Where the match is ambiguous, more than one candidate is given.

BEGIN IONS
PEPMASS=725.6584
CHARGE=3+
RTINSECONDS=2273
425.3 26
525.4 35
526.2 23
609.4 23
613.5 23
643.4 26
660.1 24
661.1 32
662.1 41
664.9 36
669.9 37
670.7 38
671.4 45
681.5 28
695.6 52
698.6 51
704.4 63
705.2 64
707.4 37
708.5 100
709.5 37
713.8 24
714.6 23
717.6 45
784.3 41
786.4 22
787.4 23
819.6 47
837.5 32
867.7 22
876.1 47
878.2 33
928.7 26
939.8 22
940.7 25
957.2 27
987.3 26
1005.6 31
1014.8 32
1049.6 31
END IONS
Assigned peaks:
m/z 425.3: y3
m/z 525.4: y9 2+
m/z 609.4: y5
m/z 669.9: b12 2+
m/z 695.6: y12 2+
m/z 786.4: b7
m/z 819.6: b15 2+
m/z 837.5: y7
m/z 876.1: b16 2+
m/z 878.2: y15 2+
m/z 928.7: y16 2+
m/z 939.8: b17 2+
m/z 957.2: y17 2+
m/z 1005.6: b18 2+
m/z 1014.8: y18 2+
m/z 1049.6: y9
Ranking:
#1 M(ox)N(deam)GTLDHPDQPDLDAIKMF (85%)
Mods: oxidation on M1 and deamidation on N2 | Formula: C93H143N23O33S2 | Bond coverage: 12 of 18 | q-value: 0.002 | Neutral mass: 2173.953 Da

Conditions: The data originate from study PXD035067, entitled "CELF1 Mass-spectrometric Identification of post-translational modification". The origin of the sample is Homo sapiens. Conditions of this sample: strain: MCF-10A; material: cells, GFP-CELF1 immunoprecipitate gel band; genotype: overexpression of GFP-tagged wild-type CELF1; extract: chymotrypsin digest. Peptides were produced with chymotrypsin as the protease. The measurements used Orbitrap Fusion Lumos as the mass spectrometer and CID for fragmentation. Fragment m/z values are accurate only to about 0.5.